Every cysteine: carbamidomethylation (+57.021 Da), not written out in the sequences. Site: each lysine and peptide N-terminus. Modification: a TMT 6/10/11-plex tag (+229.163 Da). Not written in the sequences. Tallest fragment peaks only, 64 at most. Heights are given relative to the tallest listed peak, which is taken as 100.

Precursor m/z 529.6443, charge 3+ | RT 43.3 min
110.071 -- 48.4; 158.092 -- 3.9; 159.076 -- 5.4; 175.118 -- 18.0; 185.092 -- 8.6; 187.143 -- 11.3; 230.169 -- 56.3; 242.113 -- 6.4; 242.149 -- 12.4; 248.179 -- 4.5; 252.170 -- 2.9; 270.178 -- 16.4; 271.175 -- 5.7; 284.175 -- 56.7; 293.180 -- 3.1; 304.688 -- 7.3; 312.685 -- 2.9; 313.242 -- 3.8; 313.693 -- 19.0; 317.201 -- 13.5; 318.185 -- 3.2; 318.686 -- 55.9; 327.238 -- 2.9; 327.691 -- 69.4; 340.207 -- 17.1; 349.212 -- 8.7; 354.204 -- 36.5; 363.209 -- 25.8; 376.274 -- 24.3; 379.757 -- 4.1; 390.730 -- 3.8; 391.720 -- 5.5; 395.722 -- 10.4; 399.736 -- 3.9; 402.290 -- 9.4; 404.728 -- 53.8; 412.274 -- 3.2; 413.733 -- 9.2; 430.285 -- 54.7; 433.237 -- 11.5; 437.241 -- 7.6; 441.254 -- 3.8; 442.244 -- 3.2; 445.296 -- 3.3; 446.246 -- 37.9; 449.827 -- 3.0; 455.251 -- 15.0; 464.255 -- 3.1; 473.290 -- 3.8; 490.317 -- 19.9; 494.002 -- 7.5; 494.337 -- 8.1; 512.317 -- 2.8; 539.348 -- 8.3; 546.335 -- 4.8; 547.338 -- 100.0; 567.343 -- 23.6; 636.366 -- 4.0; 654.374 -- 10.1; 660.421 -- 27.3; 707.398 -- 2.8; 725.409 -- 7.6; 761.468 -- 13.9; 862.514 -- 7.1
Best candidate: SLHSATTIGNK (almost certain)
Modified residues: only the fixed ones; Backbone bonds with an ion: 10 of 10; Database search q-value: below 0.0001; Protein match: Host cell factor 1 (Hcfc1, Q61191); Protein's organism: Mus musculus
Fragment assignments:
110.071 -- 48.4 "immonium H"; 158.092 -- 3.9 "?"; 159.076 -- 5.4 "internal SA"; 175.118 -- 18.0 "?"; 185.092 -- 8.6 "?"; 187.143 -- 11.3 "?"; 230.169 -- 56.3 "intact tag"; 242.113 -- 6.4 "?"; 242.149 -- 12.4 "?"; 248.179 -- 4.5 "?"; 252.170 -- 2.9 "?"; 270.178 -- 16.4 "?"; 271.175 -- 5.7 "?"; 284.175 -- 56.7 "b3^2+"; 293.180 -- 3.1 "?"; 304.688 -- 7.3 "?"; 312.685 -- 2.9 "?"; 313.242 -- 3.8 "?"; 313.693 -- 19.0 "?"; 317.201 -- 13.5 "b1"; 318.185 -- 3.2 "?"; 318.686 -- 55.9 "b4-H2O^2+"; 327.238 -- 2.9 "?"; 327.691 -- 69.4 "b4^2+"; 340.207 -- 17.1 "?"; 349.212 -- 8.7 "?"; 354.204 -- 36.5 "b5-H2O^2+"; 363.209 -- 25.8 "b5^2+"; 376.274 -- 24.3 "y1"; 379.757 -- 4.1 "?"; 390.730 -- 3.8 "?"; 391.720 -- 5.5 "?"; 395.722 -- 10.4 "?"; 399.736 -- 3.9 "?"; 402.290 -- 9.4 "a2"; 404.728 -- 53.8 "b6-H2O^2+"; 412.274 -- 3.2 "b2-H2O"; 413.733 -- 9.2 "b6^2+"; 430.285 -- 54.7 "b2"; 433.237 -- 11.5 "?"; 437.241 -- 7.6 "?"; 441.254 -- 3.8 "?"; 442.244 -- 3.2 "?"; 445.296 -- 3.3 "?"; 446.246 -- 37.9 "?"; 449.827 -- 3.0 "?"; 455.251 -- 15.0 "b7-H2O^2+"; 464.255 -- 3.1 "b7^2+"; 473.290 -- 3.8 "y2-NH3"; 490.317 -- 19.9 "y2"; 494.002 -- 7.5 "?"; 494.337 -- 8.1 "?"; 512.317 -- 2.8 "?"; 539.348 -- 8.3 "a3"; 546.335 -- 4.8 "?"; 547.338 -- 100.0 "y3"; 567.343 -- 23.6 "b3"; 636.366 -- 4.0 "b4-H2O"; 654.374 -- 10.1 "b4"; 660.421 -- 27.3 "y4"; 707.398 -- 2.8 "b5-H2O"; 725.409 -- 7.6 "b5"; 761.468 -- 13.9 "y5"; 862.514 -- 7.1 "y6"

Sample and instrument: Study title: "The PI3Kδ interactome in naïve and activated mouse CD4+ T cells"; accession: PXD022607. The material is from Mus musculus. Conditions of this sample: material: CD4+ T cell blasts; extract: streptavidin affinity purification; mixed: p110δ-AviTag vs control pull-down, unstimulated vs TCR-stimulated. The proteins underwent trypsin digestion. Tandem mass spectra were obtained on Q Exactive Plus by means of HCD fragmentation.